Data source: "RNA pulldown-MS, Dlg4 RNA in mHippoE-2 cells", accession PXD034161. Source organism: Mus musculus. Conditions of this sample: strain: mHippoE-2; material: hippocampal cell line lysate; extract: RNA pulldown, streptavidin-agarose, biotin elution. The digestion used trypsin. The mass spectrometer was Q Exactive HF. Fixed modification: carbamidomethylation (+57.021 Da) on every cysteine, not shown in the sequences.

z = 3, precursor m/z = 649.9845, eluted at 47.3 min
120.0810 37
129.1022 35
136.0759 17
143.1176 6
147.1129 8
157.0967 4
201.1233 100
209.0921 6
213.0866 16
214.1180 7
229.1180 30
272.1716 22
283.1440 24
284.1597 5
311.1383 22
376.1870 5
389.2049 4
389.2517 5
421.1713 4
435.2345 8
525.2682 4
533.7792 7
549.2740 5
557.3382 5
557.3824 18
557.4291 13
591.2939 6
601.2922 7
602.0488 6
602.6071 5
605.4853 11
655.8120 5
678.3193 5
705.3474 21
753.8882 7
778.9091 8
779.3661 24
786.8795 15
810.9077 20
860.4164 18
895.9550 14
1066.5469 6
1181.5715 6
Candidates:
1. DIFYVEN[Deamidated]QKEYENKK [confident]
Mods: deamidation on N7 | Chemical formula: C88H130N20O30 | Monoisotopic mass: 1946.9262 Da | Precursor mass error: +2.8 ppm | Matched intensity: 62% | Organism: Mus musculus
Fragment annotation: 201.1233 a2, 120.0810 imm(F), 129.1022 y1-H2O, 229.1180 b2, 283.1440 int(FY-CO), 311.1383 int(FY), 705.3474 y11++, 860.4164 y13++, 136.0759 imm(Y), 786.8795 y12++, 147.1129 y1, 533.7792 y8++, 591.2939 y9++, 1181.5715 y9, 1066.5469 y8, 376.1870 b3, 655.8120 y10++, 389.2517 y3, 525.2682 y8-NH3++